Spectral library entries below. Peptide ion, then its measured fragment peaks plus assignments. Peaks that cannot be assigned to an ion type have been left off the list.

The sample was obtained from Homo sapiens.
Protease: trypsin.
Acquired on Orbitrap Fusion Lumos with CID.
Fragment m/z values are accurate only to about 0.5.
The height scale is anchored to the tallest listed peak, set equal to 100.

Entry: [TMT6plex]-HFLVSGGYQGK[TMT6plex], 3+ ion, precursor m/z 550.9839
927.57 = 12 (b7); 870.62 = 4 (b6); 813.55 = 7 (b5); 727.50 = 3 (b4 isotope); 726.45 = 15 (b4)
724.42 = 6 (y4); 638.56 = 12 (b10++); 627.33 = 7 (b3); 609.96 = 100 (b9++); 562.32 = 5 (y3 isotope)
561.30 = 33 (y3); 545.08 = 11 (prec-H2O+++); 544.30 = 8 (y3-NH3); 512.81 = 7 (y8++); 464.40 = 50 (b7++)
463.28 = 11 (y7++); 434.32 = 7 (y2 isotope); 433.29 = 74 (y2); 419.92 = 6 (y6++); 376.27 = 12 (y1)
363.71 = 10 (b4++); 362.71 = 8 (y4++)
Est. probability: 0.99

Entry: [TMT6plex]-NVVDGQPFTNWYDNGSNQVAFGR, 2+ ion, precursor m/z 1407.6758
1973.79 = 39 (y17 isotope); 1972.89 = 89 (y17); 1766.91 = 19 (b13 isotope); 1765.88 = 40 (b13); 1729.80 = 11 (y15 isotope)
1728.74 = 17 (y15); 1710.82 = 7 (y15-H2O); 1628.74 = 6 (y14 isotope); 1627.68 = 10 (y14); 1610.67 = 5 (y14-NH3)
1514.71 = 9 (y13 isotope); 1513.70 = 29 (y13); 1488.67 = 7 (b11 isotope); 1487.74 = 15 (b11); 1327.65 = 18 (y12)
1187.63 = 10 (b9); 1165.73 = 8 (y11 isotope); 1164.59 = 19 (y11); 1086.61 = 11 (b8); 1058.58 = 7 (a8)
1050.72 = 25 (y10 isotope); 1049.56 = 100 (y10); 1032.54 = 9 (y10-NH3); 935.56 = 11 (y9); 843.56 = 9 (b6 isotope)
842.44 = 60 (b6); 814.46 = 12 (a6 or y14++); 791.44 = 12 (y7); 714.42 = 12 (b5); 658.17 = 12 (b4 isotope)
657.26 = 95 (b4); 542.25 = 22 (b3); 443.26 = 12 (b2); 415.30 = 9 (a2)
Est. probability: 0.99

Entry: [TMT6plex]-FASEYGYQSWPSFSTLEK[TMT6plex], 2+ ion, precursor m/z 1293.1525
1922.01 = 9 (y14); 1779.84 = 4 (b13); 1759.79 = 3 (y13 isotope); 1758.90 = 12 (y13); 1701.79 = 7 (y12)
1539.81 = 3 (y11 isotope); 1538.80 = 12 (y11); 1521.81 = 7 (y11-NH3); 1449.54 = 6 (b10 isotope); 1448.63 = 26 (b10)
1430.63 = 22 (b10-H2O); 1420.67 = 8 (a10); 1411.65 = 4 (y10 isotope); 1410.74 = 22 (y10); 1323.83 = 13 (y9)
1263.36 = 6 (b9 isotope); 1262.44 = 19 (b9); 1244.62 = 10 (b9-H2O); 1175.80 = 25 (b8); 1147.74 = 5 (a8)
1138.86 = 9 (y8 isotope); 1137.69 = 100 (y8); 1119.60 = 5 (y8-H2O); 1047.66 = 19 (b7); 1040.51 = 4 (y7)
1019.48 = 3 (a7); 953.78 = 2 (y6); 884.33 = 9 (b6); 827.43 = 10 (b5); 806.46 = 8 (y5)
799.33 = 2 (a5); 719.39 = 2 (y4); 664.35 = 15 (b4); 646.38 = 3 (b4-H2O); 636.31 = 3 (a4)
618.27 = 4 (y3); 535.24 = 4 (b3); 505.27 = 3 (y2); 376.20 = 3 (y1)
Est. probability: 0.99

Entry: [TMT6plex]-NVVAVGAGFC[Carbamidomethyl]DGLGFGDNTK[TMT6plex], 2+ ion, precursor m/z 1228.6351
1914.89 = 13 (y17); 1865.87 = 12 (b17); 1843.82 = 11 (y16); 1744.77 = 42 (y15); 1728.73 = 6 (y15-NH3 isotope)
1727.78 = 11 (y15-NH3); 1687.71 = 9 (y14); 1616.75 = 24 (y13); 1559.77 = 7 (y12); 1489.79 = 14 (b13)
1412.67 = 13 (y11); 1319.72 = 61 (b11); 1252.67 = 6 (y10); 1137.62 = 100 (y9); 1120.58 = 8 (y9-NH3)
1044.57 = 10 (b9); 968.66 = 25 (y7 isotope); 967.59 = 37 (y7); 910.57 = 11 (y6); 898.59 = 6 (b8 isotope)
897.54 = 12 (b8); 841.68 = 13 (b7 isotope); 840.58 = 23 (b7); 770.49 = 14 (b6 isotope); 769.47 = 29 (b6)
764.53 = 6 (y5 isotope); 763.35 = 17 (y5); 713.55 = 27 (b5 isotope); 712.47 = 66 (b5); 684.45 = 7 (a5)
614.40 = 22 (b4 isotope); 613.46 = 66 (b4); 592.36 = 15 (y3 isotope); 591.32 = 47 (y3); 543.35 = 18 (b3 isotope)
542.34 = 53 (b3); 444.24 = 7 (b2 isotope); 443.28 = 31 (b2); 415.28 = 15 (a2)
Est. probability: 0.99

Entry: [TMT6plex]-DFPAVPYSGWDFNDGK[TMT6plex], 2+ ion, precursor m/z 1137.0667
1929.92 = 2 (y15 isotope); 1928.92 = 6 (y15); 1841.95 = 5 (b14 isotope); 1840.89 = 21 (b14); 1782.90 = 4 (y14 isotope)
1781.85 = 17 (y14); 1684.83 = 2 (y13); 1613.84 = 8 (y12); 1611.75 = 2 (b12); 1515.97 = 27 (y11 isotope)
1514.78 = 100 (y11); 1496.74 = 7 (y11-H2O); 1465.71 = 6 (b11 isotope); 1464.74 = 24 (b11); 1417.73 = 2 (y10)
1350.73 = 2 (b10 isotope); 1349.60 = 6 (b10); 1254.59 = 7 (y9); 1167.58 = 7 (y8); 1106.60 = 4 (b8)
1088.70 = 3 (b8-H2O); 1019.49 = 5 (b7); 965.11 = 3 (y15++); 924.55 = 9 (y6); 891.45 = 2 (y14++)
810.50 = 2 (y5 isotope); 809.42 = 32 (y5); 760.31 = 8 (b5 isotope); 759.34 = 58 (b5); 757.95 = 5 (y11++)
731.40 = 21 (a5); 661.37 = 4 (b4 isotope); 660.33 = 33 (b4); 632.34 = 8 (a4); 589.27 = 6 (b3)
548.37 = 2 (y3); 492.28 = 14 (b2); 464.26 = 6 (a2); 433.25 = 23 (y2); 345.21 = 8 (b1)
Est. probability: 0.99

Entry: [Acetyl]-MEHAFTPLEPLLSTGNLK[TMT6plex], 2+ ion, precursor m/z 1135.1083
1829.99 = 5 (y15); 1759.00 = 14 (y14); 1611.92 = 28 (y13); 1510.90 = 100 (y12); 1494.90 = 5 (y12-NH3 isotope)
1493.84 = 7 (y12-NH3); 1300.70 = 14 (y10); 1171.79 = 76 (y9); 1098.51 = 31 (b9); 969.51 = 5 (b8)
962.58 = 5 (y7 isotope); 961.70 = 8 (y7); 849.57 = 8 (y6 isotope); 848.52 = 24 (y6); 760.35 = 20 (b6 isotope)
759.32 = 48 (b6); 741.27 = 47 (b6-H2O); 660.44 = 9 (y4); 658.20 = 41 (b5); 630.25 = 10 (a5)
512.23 = 19 (b4 isotope); 511.19 = 51 (b4); 441.10 = 12 (b3 isotope); 440.16 = 40 (b3); 412.24 = 5 (a3)
376.24 = 6 (y1)
Est. probability: 0.99